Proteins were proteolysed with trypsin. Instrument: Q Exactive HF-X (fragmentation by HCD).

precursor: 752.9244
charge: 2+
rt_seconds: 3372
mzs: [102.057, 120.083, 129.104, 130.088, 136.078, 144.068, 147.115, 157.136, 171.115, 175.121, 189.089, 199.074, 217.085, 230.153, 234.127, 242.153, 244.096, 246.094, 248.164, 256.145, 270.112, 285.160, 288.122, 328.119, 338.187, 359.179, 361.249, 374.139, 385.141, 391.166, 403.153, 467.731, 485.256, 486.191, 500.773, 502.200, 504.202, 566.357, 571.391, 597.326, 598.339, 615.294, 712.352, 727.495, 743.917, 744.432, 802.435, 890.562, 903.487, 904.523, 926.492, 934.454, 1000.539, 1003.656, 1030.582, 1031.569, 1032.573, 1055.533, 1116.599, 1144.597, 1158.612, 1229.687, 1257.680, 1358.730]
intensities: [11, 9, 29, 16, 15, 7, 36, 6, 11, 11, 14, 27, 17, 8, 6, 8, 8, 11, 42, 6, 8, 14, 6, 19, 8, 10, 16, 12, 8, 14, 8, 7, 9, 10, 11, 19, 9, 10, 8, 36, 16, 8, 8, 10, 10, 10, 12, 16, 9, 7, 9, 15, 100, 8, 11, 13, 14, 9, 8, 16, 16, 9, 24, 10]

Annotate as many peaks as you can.
147.115,y1
248.164,y2
361.249,y3
571.391,y5
727.495,y6
890.562,y7
566.357,y9 2+
374.139,b3
502.200,b4
934.454,b7
467.731,b7 2+
1144.597,b9
1257.680,b10
1358.730,b11
129.104,y1-H2O
130.088,y1-NH3
230.153,y2-H2O
1116.599,a9
1229.687,a10
743.917,prec-H2O 2+
391.166,internal FDQ
120.083,immonium F
136.078,immonium Y

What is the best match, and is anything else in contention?
[-17.0265]-QFDQLYRPILTK
How sure: 0.99
Runners-up: -
Likely also present: DTEGTPTGFLFYR [z=2] - y1 175.121, b2 217.085, y2 338.187, b4 403.153, y3 485.256, b5 504.202, y6 802.435, y7 903.487, y8 1000.539, y10 1158.612